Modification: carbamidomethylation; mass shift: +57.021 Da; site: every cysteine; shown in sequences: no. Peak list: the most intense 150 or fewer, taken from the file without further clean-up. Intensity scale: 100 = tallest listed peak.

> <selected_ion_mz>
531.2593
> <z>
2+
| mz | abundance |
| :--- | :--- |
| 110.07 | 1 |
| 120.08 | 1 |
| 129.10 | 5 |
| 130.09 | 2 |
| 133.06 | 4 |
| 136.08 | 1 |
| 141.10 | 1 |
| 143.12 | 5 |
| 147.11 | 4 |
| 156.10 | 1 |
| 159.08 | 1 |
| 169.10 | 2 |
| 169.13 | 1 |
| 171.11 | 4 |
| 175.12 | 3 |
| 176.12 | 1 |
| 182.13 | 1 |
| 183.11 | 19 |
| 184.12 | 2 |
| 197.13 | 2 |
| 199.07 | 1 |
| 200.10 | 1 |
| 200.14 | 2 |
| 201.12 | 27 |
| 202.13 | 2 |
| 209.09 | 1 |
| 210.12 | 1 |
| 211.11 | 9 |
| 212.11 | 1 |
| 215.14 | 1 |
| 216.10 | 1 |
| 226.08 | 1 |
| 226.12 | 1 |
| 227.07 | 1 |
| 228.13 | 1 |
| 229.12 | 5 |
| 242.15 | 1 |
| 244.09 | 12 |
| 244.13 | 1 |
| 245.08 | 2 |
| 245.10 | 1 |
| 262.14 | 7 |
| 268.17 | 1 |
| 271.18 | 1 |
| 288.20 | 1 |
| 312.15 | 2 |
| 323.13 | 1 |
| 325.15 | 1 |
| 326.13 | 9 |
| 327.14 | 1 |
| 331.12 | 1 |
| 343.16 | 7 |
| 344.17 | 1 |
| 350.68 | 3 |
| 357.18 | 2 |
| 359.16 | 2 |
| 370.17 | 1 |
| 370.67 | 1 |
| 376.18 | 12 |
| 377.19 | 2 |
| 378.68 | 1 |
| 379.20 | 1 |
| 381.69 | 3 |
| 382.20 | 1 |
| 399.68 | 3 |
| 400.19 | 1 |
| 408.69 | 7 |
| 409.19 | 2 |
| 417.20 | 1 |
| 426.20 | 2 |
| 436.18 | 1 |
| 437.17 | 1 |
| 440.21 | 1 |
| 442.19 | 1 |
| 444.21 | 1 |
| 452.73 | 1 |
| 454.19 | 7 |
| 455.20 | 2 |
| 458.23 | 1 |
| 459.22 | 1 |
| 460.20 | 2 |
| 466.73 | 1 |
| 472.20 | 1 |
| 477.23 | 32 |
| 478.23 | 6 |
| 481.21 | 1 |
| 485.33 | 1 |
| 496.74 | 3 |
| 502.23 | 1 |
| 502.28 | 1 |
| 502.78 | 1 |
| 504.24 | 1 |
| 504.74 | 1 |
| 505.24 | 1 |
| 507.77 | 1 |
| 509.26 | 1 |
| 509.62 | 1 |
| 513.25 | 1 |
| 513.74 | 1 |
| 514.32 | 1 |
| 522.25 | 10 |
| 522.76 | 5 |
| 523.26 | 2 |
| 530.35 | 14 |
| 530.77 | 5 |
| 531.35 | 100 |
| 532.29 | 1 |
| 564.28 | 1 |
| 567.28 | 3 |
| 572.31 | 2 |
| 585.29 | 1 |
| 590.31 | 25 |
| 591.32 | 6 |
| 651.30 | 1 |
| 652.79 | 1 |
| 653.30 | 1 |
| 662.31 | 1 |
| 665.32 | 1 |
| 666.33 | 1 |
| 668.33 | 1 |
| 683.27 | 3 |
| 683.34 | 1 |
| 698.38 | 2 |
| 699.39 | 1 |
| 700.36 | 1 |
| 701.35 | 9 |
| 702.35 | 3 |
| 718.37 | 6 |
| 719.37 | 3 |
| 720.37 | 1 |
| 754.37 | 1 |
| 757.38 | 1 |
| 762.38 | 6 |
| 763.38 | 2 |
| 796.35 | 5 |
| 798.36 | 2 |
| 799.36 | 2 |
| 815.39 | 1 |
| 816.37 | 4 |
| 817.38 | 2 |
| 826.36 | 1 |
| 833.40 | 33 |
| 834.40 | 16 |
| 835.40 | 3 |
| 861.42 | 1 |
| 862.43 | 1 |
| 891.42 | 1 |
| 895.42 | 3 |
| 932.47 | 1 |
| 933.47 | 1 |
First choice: Q[Deamidated]VDQLTNDK (99%)
Formula: C43H72N12O19
Theoretical neutral mass: 1060.5037 Da
Error: +0.4 ppm
Species: Homo sapiens
Explained peaks: 833.40 y7, 477.23 y4, 201.12 a2, 590.31 y5, 834.40 y7 13C, 376.18 y3, 244.09 internal-DQ, 522.25 precursor-H2O^2, 211.11 b2-H2O, 326.13 b3-H2O, 701.35 y6-NH3, 343.16 internal-VDQ, 408.69 y7-NH3^2, 454.19 b4-H2O, 262.14 y2, 718.37 y6, 478.23 y4 13C, 591.32 y5 13C, 522.76 precursor-H2O^2 13C, 229.12 b2, 129.10 y1-H2O, 147.11 y1, 816.37 y7-NH3, 835.40 y7 13C2, 702.35 y6-NH3 13C, 719.37 y6 13C, 567.28 b5-H2O, 350.68 y6-H2O^2, 359.16 y3-NH3, 202.13 a2 13C, 460.20 y4-NH3, 409.19 y7-NH3^2 13C, 130.09 y1-NH3, 572.31 y5-H2O, 357.18 internal-DQL, 197.13 internal-LT-H2O, 817.38 y7-NH3 13C, 377.19 y3 13C, 523.26 precursor-H2O^2 13C2, 455.20 b4-H2O 13C, 932.47 y8, 444.21 a4, 331.12 internal-TND, 459.22 y4-H2O, 815.39 y7-H2O, 327.14 b3-H2O 13C, 700.36 y6-H2O, 216.10 internal-TN, 668.33 b6-H2O, 466.73 y8^2, 417.20 y7^2, 242.15 internal-QL, 933.47 y8 13C, 244.13 y2-H2O, 344.17 internal-VDQ 13C, 458.23 y8-NH3^2, 215.14 internal-LT, 585.29 b5, 245.10 internal-DQ 13C, 212.11 b2-H2O 13C, 472.20 b4

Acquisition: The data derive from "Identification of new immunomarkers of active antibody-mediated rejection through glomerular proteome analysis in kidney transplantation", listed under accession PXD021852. Sample source (organism): Homo sapiens. Recorded for this sample: material: laser-microdissected glomeruli from FFPE kidney allograft biopsy. Protein digestion was performed with trypsin. MS used: Orbitrap Fusion Lumos.